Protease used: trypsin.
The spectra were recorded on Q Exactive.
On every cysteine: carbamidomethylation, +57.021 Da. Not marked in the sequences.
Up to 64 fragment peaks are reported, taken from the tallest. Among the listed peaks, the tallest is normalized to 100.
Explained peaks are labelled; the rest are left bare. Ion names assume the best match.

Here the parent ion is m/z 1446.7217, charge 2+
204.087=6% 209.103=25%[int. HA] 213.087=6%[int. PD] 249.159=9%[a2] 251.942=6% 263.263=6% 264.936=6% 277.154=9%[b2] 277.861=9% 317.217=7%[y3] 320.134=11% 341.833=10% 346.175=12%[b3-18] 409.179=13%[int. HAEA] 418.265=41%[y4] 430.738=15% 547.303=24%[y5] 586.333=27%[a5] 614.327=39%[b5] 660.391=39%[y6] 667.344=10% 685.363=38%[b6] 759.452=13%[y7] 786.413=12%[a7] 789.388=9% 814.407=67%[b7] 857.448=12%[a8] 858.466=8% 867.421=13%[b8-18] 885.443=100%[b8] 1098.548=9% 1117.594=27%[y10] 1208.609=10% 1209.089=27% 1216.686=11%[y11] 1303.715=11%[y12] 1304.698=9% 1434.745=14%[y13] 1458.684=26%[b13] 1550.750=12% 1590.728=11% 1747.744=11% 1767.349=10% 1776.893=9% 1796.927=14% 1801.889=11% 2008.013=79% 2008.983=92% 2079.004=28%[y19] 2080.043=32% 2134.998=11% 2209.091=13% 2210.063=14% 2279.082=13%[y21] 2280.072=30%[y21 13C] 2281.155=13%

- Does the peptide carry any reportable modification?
  No modification to report.

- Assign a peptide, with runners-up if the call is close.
  YLSIHAEAPDFVDMSVTQEVLETGIK
P(correct): 99%

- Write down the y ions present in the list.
  y3, y4, y5, y6, y7, y10, y11, y12, y13, y19 and y21.

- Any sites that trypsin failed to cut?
  Zero missed sites.

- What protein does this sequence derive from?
  ATP synthase subunit beta (Q6PTH6), residues 86 to 111.

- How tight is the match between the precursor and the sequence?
  From the calculated m/z, 1446.7204, an error of +0.9 ppm follows.